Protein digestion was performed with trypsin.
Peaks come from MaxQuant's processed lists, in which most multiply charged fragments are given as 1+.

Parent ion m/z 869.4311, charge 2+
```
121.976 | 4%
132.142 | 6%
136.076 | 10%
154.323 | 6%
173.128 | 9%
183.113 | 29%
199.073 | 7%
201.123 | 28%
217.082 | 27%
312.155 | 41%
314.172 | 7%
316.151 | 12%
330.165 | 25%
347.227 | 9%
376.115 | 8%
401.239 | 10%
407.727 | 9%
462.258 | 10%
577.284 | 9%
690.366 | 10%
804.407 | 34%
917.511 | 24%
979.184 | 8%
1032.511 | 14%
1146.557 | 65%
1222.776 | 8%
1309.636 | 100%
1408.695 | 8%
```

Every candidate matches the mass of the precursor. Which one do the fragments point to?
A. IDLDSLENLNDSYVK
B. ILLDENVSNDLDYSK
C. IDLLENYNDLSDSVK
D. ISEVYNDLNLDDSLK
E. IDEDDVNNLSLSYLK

Option: D; peptide: ISEVYNDLNLDDSLK. In terms of matched b and y ions, the counts are 0 for A, 0 for B, 0 for C, 12 for D and 0 for E.

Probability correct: 0.99
Peak assignments: Y immonium = 136.076, a_2+ = 173.128, b_2-H2O+ = 183.113, int. SE-H2O = 199.073, b_2+ = 201.123, int. SE = 217.082, b_3-H2O+ = 312.155, int. SEV = 316.151, b_3+ = 330.165, y_3+ = 347.227, y_4+ = 462.258, y_5+ = 577.284, y_6+ = 690.366, y_7+ = 804.407, y_8+ = 917.511, y_9+ = 1032.511, y_10+ = 1146.557, y_11+ = 1309.636, y_12+ = 1408.695